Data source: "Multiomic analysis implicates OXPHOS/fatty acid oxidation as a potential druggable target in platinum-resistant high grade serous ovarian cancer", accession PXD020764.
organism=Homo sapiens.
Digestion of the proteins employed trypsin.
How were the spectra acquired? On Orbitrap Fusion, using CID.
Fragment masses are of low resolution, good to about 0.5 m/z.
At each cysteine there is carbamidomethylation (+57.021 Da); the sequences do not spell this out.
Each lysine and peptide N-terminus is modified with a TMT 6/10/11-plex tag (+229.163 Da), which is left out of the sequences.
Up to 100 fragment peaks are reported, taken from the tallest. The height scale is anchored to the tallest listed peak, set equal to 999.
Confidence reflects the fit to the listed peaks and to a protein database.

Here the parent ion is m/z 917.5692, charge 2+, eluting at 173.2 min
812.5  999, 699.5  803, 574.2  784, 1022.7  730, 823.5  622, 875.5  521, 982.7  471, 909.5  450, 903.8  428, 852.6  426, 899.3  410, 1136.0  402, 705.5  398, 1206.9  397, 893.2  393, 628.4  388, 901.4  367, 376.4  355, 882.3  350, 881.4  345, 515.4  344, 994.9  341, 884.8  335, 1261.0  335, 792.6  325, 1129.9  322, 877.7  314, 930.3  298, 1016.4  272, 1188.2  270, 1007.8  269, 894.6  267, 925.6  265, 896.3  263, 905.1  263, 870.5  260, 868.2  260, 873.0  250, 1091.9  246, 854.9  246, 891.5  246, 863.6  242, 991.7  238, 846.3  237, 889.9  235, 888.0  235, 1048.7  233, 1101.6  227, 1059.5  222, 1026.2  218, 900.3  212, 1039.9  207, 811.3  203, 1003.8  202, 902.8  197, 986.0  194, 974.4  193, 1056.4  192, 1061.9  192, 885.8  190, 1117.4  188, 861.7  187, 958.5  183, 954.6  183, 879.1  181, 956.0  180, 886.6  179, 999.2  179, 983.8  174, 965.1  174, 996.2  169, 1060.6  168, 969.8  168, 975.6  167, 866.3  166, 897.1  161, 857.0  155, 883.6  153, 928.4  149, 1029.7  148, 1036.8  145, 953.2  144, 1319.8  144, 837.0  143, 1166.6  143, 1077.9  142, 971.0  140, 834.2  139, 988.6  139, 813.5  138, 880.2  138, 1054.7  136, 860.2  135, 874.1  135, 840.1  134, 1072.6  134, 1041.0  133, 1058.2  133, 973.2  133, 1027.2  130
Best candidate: TALLAIIGFMPTK, 99%
Theoretical neutral mass: 1833.1204 Da | Cleavages seen: 9 of 12 | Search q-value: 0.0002 | Protein match: Ubiquitin-conjugating enzyme E2 J1 (UBE2J1, Q9Y385) | Species: Homo sapiens
Ion assignments:
376.4	y1
515.4	b3
574.2	y3
628.4	b4
699.5	b5
705.5	y4
812.5	b6
813.5	b6 iso1
852.6	y5
909.5	y6
925.6	b7
982.7	b8
983.8	b8 iso1
1022.7	y7
1129.9	b9
1136.0	y8
1206.9	y9
1261.0	b10
1319.8	y10